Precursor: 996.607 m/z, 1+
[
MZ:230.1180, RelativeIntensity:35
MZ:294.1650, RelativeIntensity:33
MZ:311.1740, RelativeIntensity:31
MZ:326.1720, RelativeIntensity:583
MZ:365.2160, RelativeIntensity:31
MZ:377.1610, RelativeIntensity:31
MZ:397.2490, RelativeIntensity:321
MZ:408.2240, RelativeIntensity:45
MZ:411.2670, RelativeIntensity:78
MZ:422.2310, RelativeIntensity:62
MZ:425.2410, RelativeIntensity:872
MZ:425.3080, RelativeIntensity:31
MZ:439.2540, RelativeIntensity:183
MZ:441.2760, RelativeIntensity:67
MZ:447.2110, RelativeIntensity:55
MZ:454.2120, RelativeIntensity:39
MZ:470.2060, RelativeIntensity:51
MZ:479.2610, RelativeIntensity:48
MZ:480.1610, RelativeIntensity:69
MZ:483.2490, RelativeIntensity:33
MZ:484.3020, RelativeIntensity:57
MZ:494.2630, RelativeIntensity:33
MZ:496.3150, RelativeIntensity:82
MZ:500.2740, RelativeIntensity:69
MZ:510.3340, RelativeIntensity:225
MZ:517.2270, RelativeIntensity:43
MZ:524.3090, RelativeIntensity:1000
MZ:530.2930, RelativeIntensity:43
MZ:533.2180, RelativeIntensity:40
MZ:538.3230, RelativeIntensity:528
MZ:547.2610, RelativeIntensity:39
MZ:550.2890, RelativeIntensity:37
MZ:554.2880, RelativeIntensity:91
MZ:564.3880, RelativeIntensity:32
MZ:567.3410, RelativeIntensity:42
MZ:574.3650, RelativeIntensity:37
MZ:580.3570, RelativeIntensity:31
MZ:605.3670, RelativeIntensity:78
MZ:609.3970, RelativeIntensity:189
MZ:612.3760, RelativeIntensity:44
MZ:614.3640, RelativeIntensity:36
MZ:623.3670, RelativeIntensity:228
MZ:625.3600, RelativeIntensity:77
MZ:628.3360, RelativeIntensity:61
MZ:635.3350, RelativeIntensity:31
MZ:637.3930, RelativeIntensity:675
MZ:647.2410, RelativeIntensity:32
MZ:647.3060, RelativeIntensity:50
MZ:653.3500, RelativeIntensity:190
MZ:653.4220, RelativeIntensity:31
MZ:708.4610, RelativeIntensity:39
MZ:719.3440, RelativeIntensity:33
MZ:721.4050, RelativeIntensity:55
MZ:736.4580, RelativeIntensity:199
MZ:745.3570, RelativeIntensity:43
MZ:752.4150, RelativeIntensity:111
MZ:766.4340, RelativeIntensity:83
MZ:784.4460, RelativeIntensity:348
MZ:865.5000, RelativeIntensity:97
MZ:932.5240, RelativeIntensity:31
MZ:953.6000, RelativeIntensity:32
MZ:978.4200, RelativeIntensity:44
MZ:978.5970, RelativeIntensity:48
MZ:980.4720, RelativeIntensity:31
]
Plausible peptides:
1. VLPDLVVEI [secure, 99%]
Mods: none; Formula: C47H81N9O14; Intensity explained: 70%; Bond coverage: 6 of 8; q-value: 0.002; From protein: Sorting nexin-19 (SNX19, Q92543); Location: 917-925; Order not shown by the fragments: V1-L2, P3-D4
Fragment assignments: 784.4460 -> y7; 425.2410 -> b4; 538.3230 -> b5; 637.3930 -> b6; 736.4580 -> b7; 865.5000 -> b8; 441.2760 -> y4-18; 766.4340 -> y7-18; 397.2490 -> a4; 510.3340 -> a5; 609.3970 -> a6; 708.4610 -> a7; 978.5970 -> p-18; 326.1720 -> int LPD; 439.2540 -> int LPDL; 524.3090 -> int PDLVV; 653.3500 -> int PDLVVE

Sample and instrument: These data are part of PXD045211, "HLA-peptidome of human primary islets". This sample is of Homo sapiens origin. Conditions of this sample: material: pancreatic islets; clinical group: non-diabetic donor; treatment: none (untreated); extract: HLA class I-bound peptides (W6/32 immunoprecipitation). Was there a digestion step? No, the peptides were measured without protease treatment. The spectra were recorded on timsTOF SCP.